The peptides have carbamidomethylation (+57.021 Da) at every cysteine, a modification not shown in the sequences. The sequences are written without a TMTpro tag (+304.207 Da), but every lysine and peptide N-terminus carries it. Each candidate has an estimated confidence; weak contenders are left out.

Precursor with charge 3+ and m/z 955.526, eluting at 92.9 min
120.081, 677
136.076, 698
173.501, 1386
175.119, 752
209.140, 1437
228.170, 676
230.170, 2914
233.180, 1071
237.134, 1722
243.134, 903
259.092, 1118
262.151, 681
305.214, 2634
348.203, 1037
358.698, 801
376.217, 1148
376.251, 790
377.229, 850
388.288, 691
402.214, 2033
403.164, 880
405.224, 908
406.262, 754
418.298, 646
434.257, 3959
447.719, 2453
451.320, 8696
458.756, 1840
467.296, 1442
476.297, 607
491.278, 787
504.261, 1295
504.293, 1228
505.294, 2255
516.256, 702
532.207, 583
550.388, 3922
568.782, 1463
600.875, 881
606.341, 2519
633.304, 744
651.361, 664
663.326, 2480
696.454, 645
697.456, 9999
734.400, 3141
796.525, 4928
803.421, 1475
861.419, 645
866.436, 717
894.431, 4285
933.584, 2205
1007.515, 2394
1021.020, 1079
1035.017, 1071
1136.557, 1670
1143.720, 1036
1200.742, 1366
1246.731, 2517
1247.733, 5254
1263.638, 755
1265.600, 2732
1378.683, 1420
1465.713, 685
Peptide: EATQCIEELSAQGPLHVFVK
Probability: 90%
Alternative assignments: none close
Modified residues: only the fixed ones | Elemental formula: C115[13C]14H208N28[15N]4O38S | Calculated mass: 2863.5399 Da | Intensity explained: 64% | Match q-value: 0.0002 | Residues whose order the peaks leave open: A11-Q12, P14-L15
Fragment assignments:
* 120.081 = imm(F)
* 209.140 = internal HV-CO
* 237.134 = internal HV
* 243.134 = internal IE
* 259.092 = internal EE
* 305.214 = intact tag
* 348.203 = internal PLH
* 403.164 = internal CIE
* 405.224 = internal GPLH
* 406.262 = a1
* 434.257 = b1
* 451.320 = y1
* 467.296 = y5++
* 505.294 = b2
* 532.207 = internal CIEE
* 550.388 = y2
* 600.875 = y8++
* 606.341 = b3
* 697.456 = y3
* 734.400 = b4
* 796.525 = y4
* 866.436 = a5
* 894.431 = b5
* 933.584 = y5
* 1007.515 = b6
* 1035.017 = b16++
* 1136.557 = b7
* 1143.720 = y7
* 1200.742 = y8
* 1265.600 = b8
* 1378.683 = b9
* 1465.713 = b10

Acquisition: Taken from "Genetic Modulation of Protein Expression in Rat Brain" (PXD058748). Sample organism: Rattus norvegicus. The sample: material: whole brain. Cleavage enzyme: trypsin. Instrument: Orbitrap Fusion (fragmentation by HCD).